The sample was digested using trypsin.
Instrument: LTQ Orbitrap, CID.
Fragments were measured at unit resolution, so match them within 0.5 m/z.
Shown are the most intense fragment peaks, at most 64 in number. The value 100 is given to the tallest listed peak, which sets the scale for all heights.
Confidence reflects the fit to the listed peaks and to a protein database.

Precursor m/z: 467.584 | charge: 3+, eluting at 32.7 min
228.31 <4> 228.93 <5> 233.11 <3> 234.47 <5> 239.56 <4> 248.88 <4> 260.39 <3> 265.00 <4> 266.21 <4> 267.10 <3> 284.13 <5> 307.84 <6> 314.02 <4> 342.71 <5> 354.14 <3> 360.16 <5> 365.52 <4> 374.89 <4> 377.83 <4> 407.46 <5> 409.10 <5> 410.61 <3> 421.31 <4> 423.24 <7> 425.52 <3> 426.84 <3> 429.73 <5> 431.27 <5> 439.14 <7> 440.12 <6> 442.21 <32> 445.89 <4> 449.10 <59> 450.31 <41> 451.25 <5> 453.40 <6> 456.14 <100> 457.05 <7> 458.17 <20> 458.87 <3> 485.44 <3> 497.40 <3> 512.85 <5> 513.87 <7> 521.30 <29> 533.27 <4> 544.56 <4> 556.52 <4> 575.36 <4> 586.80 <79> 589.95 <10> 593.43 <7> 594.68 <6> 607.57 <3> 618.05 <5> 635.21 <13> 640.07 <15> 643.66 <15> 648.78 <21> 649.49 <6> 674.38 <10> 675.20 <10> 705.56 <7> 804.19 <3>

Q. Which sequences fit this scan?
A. NNMQWIKLPEK
Estimated probability: 99%
Other candidates: nothing close

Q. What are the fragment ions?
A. {"y9^2": 586.80, "y8^2": 521.30, "b7^2": 458.17, "y10^2": 643.66, "y10-H2O^2 or y10-NH3^2": 635.21, "b5": 674.38, "b3": 360.16}